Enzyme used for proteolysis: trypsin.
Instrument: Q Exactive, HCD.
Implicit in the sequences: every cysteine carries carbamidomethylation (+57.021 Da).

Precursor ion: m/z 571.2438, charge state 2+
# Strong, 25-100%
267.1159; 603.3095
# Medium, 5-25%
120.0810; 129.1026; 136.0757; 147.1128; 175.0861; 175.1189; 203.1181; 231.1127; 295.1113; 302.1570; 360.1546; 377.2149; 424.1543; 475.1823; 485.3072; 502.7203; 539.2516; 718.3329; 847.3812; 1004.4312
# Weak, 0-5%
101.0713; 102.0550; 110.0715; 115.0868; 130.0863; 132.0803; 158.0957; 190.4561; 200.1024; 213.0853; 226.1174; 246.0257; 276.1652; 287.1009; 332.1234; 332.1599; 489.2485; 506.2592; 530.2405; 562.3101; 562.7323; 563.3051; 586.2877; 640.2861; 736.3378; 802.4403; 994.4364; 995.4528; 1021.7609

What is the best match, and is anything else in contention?
M(+15.99)FEDPETTR, probability 0.99

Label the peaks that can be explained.
603.3095 y5; 267.1159 a2; 847.3812 y7; 718.3329 y6; 295.1113 b2; 424.1543 b3; 175.1189 y1; 231.1127 b2-CH4SO; 120.0810 imm F; 302.1570 y5^2+; 475.1823 b4-CH4SO; 377.2149 y3; 360.1546 b3-CH4SO; 506.2592 y4; 994.4364 y8; 562.7323 parent-NH3^2+; 213.0853 int. DP; 102.0550 imm E; 586.2877 y5-NH3; 276.1652 y2